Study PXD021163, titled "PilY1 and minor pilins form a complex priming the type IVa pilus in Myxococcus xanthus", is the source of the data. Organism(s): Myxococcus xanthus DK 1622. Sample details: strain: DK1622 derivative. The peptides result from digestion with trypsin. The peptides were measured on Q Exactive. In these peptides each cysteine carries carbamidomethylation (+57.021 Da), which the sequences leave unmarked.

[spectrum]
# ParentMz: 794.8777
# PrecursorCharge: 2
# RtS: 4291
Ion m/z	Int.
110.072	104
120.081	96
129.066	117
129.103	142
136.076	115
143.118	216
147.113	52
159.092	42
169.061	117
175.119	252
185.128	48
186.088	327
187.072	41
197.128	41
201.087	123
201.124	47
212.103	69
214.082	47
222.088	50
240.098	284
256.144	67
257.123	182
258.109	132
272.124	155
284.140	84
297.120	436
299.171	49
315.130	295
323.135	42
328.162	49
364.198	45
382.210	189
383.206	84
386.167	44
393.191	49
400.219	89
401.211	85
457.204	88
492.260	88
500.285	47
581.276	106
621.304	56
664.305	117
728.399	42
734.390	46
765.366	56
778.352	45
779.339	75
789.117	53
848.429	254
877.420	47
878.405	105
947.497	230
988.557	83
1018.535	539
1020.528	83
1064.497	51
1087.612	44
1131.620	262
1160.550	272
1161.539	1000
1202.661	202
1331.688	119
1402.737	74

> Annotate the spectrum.
175.12 = y1, 664.31 = y6, 779.34 = y7, 878.41 = y8, 1161.54 = y10, 581.28 = y10++, 258.11 = b2, 315.13 = b3, 240.10 = b2-H2O, 297.12 = b3-H2O, 299.17 = QGI internal, 383.21 = PWV internal, 159.09 = Imm-W

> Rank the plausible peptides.
EQGIPWVN(deam)TMAADR
Assignment confidence: strong

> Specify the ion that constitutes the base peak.
m/z 1161.539 is labelled y10, which refers to the last 10 residues (PWVNTMAADR), charge 1+.

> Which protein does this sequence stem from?
Penicillin acylase family protein (MXAN_2906, Q1D8A6), residues 403 to 416.